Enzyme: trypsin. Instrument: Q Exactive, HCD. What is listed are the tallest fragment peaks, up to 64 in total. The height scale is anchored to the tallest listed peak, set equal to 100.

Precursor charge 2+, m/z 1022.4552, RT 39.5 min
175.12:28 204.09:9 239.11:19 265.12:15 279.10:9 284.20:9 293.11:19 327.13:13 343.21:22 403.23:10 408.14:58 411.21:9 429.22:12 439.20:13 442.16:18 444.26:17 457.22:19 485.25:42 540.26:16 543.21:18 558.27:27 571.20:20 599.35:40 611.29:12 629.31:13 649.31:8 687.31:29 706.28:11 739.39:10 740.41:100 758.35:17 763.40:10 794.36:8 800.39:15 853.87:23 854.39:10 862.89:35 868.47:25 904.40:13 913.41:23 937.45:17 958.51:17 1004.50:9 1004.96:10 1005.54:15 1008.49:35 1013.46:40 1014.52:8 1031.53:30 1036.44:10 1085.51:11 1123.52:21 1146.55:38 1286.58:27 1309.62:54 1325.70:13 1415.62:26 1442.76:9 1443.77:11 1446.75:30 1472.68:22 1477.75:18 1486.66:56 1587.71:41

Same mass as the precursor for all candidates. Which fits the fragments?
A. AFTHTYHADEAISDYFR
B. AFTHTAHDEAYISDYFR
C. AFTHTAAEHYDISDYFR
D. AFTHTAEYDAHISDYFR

D fits best. Tally of matched b and y ions: 11 for A, 13 for B, 13 for C and 19 for D.

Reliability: probable
Assignments: 175.12 [y1]; 485.25 [y3]; 687.31 [y5]; 800.39 [y6]; 937.45 [y7]; 1008.49 [y8]; 1123.52 [y9]; 1286.58 [y10]; 1415.62 [y11]; 1486.66 [y12]; 1587.71 [y13]; 794.36 [y13²⁺]; 862.89 [y14²⁺]; 913.41 [y15²⁺]; 457.22 [b4]; 558.27 [b5]; 629.31 [b6]; 758.35 [b7]; 1036.44 [b9]; 853.87 [y14-H2O²⁺]; 854.39 [y14-NH3²⁺]; 904.40 [y15-H2O²⁺]; 439.20 [b4-H2O]; 540.26 [b5-H2O]; 611.29 [b6-H2O]; 429.22 [a4]; 1013.46 [prec-H2O²⁺]; 239.11 [TH internal]; 265.12 [EY-CO internal]; 279.10 [YD internal]; 293.11 [EY internal]; 408.14 [EYD internal]